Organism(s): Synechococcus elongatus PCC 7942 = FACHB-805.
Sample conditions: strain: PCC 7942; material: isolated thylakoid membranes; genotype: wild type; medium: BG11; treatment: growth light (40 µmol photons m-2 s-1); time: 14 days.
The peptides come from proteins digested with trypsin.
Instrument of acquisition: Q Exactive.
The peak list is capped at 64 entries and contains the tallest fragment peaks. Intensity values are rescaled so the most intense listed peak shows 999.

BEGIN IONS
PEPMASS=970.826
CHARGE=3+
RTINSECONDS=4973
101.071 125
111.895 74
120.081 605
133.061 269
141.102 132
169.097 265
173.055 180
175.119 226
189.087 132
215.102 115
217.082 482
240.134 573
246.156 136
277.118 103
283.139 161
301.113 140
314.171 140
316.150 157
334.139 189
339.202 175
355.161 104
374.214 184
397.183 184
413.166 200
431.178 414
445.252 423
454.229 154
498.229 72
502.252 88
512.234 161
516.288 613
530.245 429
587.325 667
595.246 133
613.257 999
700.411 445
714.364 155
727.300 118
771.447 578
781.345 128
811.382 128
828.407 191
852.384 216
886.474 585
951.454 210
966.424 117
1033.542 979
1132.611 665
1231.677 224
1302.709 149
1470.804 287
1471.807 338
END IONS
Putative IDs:
1) SEVDVIANPGQNTDPAAVVFDAIAAAQAR (near certain)
PTMs: none
Intensity explained: 87%
Bonds covered: 20 of 28
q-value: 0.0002
Protein's organism: Synechococcus elongatus
Peaks accounted for: y1 (175.119) | y2 (246.156) | y3 (374.214) | y4 (445.252) | y5 (516.288) | y6 (587.325) | y7 (700.411) | y8 (771.447) | y9 (886.474) | y10 (1033.542) | y11 (1132.611) | y12 (1231.677) | y13 (1302.709) | y15 (1470.804) | b2 (217.082) | b3 (316.150) | b4 (431.178) | b5 (530.245) | b7 (714.364) | b8 (828.407) | b4-18 (413.166) | b5-18 (512.234) | b8-17 (811.382) | a2 (189.087) | a5 (502.252) | PA-28 internal (141.102) | PA internal (169.097) | VD internal (215.102) | PAA internal (240.134) | ANP internal (283.139) | VDV internal (314.171) | FDA internal (334.139) | PAAV internal (339.202) | DPAA internal (355.161) | NPGQ internal (397.183) | PGQNT internal (498.229) | PGQNTD internal (613.257) | immonium Q (101.071) | immonium F (120.081) | y15 iso1 (1471.807)